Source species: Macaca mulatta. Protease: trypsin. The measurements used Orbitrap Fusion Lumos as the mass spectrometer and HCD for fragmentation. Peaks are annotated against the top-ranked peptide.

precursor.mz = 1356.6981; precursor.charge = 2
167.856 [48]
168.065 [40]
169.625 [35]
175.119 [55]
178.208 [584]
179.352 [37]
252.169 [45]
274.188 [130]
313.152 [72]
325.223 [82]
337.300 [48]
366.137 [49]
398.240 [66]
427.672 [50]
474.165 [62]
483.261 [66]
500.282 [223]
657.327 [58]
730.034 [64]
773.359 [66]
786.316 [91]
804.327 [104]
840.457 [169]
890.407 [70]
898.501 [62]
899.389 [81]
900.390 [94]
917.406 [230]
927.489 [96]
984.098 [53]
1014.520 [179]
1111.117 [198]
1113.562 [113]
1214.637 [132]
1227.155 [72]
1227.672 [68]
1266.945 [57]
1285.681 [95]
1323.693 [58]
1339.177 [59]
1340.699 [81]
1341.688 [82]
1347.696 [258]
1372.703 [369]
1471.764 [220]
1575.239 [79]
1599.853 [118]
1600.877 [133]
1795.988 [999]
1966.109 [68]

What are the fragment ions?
{"175.119": "y1", "274.188": "y2", "313.152": "int(GSPA)", "325.223": "int(PVK)", "474.165": "b5-18", "483.261": "y4-17", "500.282": "y4", "786.316": "b9-18", "804.327": "b9", "840.457": "y8", "898.501": "y18^2", "899.389": "b10-18", "917.406": "b10", "927.489": "y9", "1014.520": "y10", "1111.117": "y23^2", "1214.637": "y12", "1285.681": "y13", "1340.699": "b14", "1347.696": "precursor-18^2", "1372.703": "y14", "1471.764": "y15", "1599.853": "y16", "1795.988": "y18", "1966.109": "y20"}

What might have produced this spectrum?
EMSGSPASGIPVKVSATVSSPGSVPEVR
How sure: 0.99